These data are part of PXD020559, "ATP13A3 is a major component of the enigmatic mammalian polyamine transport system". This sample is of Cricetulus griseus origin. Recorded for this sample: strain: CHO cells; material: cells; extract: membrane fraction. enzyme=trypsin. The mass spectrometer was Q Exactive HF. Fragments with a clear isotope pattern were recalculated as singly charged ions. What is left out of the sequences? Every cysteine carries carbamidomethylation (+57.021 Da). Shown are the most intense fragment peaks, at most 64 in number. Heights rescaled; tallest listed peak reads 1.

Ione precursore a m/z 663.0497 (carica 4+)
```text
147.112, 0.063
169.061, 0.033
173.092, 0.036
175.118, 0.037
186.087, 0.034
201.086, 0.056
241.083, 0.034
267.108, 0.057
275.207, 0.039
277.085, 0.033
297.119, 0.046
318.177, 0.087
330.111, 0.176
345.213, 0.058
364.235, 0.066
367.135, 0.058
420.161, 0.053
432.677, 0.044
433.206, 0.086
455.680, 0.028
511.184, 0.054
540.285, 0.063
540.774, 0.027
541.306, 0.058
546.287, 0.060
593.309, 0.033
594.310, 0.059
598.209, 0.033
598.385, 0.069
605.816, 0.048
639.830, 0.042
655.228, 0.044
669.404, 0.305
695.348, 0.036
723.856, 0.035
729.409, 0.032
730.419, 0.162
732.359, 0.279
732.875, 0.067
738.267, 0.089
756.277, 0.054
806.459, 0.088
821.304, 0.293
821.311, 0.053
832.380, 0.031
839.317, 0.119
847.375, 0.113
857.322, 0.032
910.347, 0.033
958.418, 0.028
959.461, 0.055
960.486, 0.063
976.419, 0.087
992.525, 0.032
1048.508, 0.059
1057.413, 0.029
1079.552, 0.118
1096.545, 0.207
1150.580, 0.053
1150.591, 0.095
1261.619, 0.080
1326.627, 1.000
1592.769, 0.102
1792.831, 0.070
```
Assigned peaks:
ion	m/z
y1	147.112
b2	267.108
y3	345.213
b8-H2O 2+	420.161
b9-H2O 2+	455.680
b4	511.184
y10 2+	540.285
b5	598.209
y12 2+	639.830
b6	655.228
y6	669.404
y13-NH3 2+	695.348
y14-NH3 2+	723.856
y14 2+	732.359
b7-H2O	738.267
b7	756.277
y7	806.459
b8-H2O	839.317
b8	857.322
b9-H2O	910.347
y9	992.525
b10	1057.413
y10	1079.552
y11	1150.591
y12-NH3	1261.619
y15	1592.769
y17	1792.831
Possible sequences:
#1 HEEDSGTTAEEGQQASGEHPARPTK (99%)
Elemental formula: C106H165N35O45 | Monoisotopic mass: 2648.1699 Da | Cleavages seen: 16 of 24 | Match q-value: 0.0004 | Measured neutral mass: 2648.170 Da